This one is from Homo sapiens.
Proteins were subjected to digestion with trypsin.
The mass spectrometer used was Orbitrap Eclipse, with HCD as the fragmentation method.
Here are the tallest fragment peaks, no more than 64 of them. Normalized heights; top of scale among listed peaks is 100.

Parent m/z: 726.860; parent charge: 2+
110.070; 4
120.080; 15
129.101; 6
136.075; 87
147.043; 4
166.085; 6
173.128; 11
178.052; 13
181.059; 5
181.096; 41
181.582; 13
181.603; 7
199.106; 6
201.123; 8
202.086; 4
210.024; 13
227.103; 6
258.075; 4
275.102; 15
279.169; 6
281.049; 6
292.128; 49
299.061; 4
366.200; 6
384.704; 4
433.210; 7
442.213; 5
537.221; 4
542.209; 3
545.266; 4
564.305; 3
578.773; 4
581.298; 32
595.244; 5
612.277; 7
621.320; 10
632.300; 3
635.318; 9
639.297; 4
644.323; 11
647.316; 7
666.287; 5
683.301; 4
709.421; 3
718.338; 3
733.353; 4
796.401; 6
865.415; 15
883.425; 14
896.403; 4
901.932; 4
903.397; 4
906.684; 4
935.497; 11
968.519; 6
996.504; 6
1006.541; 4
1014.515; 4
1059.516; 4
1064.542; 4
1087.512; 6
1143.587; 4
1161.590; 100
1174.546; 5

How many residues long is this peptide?
Its length is 13 residues.

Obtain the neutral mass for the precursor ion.
1451.705 Da, found by subtracting 1.00728 from the m/z and multiplying the difference by 2.

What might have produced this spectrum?
YQPEGGRDAISIF (confidence 99%)

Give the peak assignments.
120.080,immonium F
136.075,immonium Y
166.085,y1+
173.128,IS-CO internal
199.106,PE-CO internal
201.123,IS internal
227.103,PE internal
275.102,b2-NH3+
279.169,y2+
292.128,b2+
366.200,y3+
578.773,b11-H2O++
581.298,y11++
612.277,PEGGRD internal
635.318,b12-H2O++
644.323,b12++
718.338,precursor-NH3++
903.397,b8+
935.497,y9+
1059.516,a10+
1064.542,y10+
1087.512,b10+
1143.587,y11-H2O+
1161.590,y11+
1174.546,b11+

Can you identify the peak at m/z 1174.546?
It is b11+ at m/z 1174.546: the first 11 residues (YQPEGGRDAIS), charge 1+.

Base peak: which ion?
m/z: 1161.590 | Ion: y11+ | Description: the last 11 residues (PEGGRDAISIF), charge 1+

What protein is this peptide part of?
Myelin protein P0 (MPZ, P25189), residues 68 to 80.